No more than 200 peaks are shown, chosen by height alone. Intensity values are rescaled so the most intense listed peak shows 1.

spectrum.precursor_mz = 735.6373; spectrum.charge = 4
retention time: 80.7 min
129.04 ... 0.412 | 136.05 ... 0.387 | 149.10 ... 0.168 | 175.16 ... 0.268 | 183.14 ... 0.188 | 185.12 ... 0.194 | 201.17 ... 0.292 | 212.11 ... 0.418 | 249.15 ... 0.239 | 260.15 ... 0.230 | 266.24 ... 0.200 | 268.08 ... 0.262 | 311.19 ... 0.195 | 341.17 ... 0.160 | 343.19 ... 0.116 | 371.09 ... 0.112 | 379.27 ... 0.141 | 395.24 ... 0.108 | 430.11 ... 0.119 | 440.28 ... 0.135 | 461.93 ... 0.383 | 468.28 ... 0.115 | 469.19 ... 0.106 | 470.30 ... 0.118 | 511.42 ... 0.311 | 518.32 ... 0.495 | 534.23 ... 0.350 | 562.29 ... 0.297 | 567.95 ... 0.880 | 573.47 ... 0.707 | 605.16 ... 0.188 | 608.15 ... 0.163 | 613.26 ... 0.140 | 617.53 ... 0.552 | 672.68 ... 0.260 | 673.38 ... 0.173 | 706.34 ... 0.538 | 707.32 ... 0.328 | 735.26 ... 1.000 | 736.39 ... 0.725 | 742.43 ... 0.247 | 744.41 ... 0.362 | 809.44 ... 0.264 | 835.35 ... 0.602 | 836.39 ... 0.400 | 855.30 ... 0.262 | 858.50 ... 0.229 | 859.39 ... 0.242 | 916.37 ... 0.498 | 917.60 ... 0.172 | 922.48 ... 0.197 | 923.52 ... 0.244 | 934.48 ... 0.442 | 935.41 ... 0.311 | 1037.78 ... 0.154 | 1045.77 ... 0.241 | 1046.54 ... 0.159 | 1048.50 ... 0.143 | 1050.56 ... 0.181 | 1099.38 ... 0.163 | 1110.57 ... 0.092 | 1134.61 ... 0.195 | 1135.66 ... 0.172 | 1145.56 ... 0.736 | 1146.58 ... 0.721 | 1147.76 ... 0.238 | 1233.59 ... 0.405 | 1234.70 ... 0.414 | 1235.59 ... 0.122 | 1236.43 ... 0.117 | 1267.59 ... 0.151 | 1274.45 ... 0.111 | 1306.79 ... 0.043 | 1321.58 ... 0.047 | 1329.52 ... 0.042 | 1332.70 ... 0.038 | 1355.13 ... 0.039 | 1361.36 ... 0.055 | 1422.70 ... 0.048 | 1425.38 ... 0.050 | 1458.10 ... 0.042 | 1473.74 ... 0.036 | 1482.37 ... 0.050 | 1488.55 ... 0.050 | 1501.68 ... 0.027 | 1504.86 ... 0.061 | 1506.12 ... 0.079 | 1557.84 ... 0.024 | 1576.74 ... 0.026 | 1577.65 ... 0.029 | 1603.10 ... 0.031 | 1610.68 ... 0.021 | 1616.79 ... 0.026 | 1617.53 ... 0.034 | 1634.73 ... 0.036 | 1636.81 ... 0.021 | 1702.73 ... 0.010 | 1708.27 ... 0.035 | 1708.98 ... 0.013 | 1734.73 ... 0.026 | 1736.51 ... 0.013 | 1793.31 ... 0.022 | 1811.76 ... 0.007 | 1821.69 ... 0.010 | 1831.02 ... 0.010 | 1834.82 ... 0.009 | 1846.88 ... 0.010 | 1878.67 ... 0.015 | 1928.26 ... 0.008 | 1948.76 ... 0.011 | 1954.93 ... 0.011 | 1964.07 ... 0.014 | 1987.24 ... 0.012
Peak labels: y1 = 175.16; y4 = 534.23; y4²⁺ = 268.08; y6 = 706.34; y7 = 835.35; y8 = 934.48; y9 = 1048.50; y10 = 1145.56; y11 = 1274.45; b2 = 266.24; b3 = 379.27; b8 = 922.48; b8²⁺ = 461.93; b9²⁺ = 518.32; b10 = 1134.61; b10²⁺ = 567.95; b11 = 1233.59; b11²⁺ = 617.53; b2-NH3 = 249.15; b6-NH3 = 613.26; b7-NH3 = 742.43; b14-NH3 = 1501.68; y10²⁺ or b5 = 573.47; imm. Y = 136.05; y7+i = 836.39; y8+i = 935.41; b10+i = 1135.66
Rank 1: HKLPPGEYIVVPSTFEPNVEGDFVIR (prob. 0.98)
Modified residues: none | Elemental formula: C137H207N33O39 | Calculated mass: 2938.5229 Da | Precursor error: -1.0 ppm | Explained intensity: 43% | Bond coverage: 14 of 25 | Order not fixed by the main ion series: H1-K2, P4-Y8, P12-F15, G21-D22, F23-I25

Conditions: Sample: Xenopus laevis. Recorded for this sample: material: egg extract; extract: biotinylated H3.3 N-terminal tail peptide pull-down, streptavidin beads. Digestion of the proteins employed trypsin. The instrument was Orbitrap Fusion, and the fragmentation method was HCD. The fragment scans are low resolution (about ±0.5 m/z).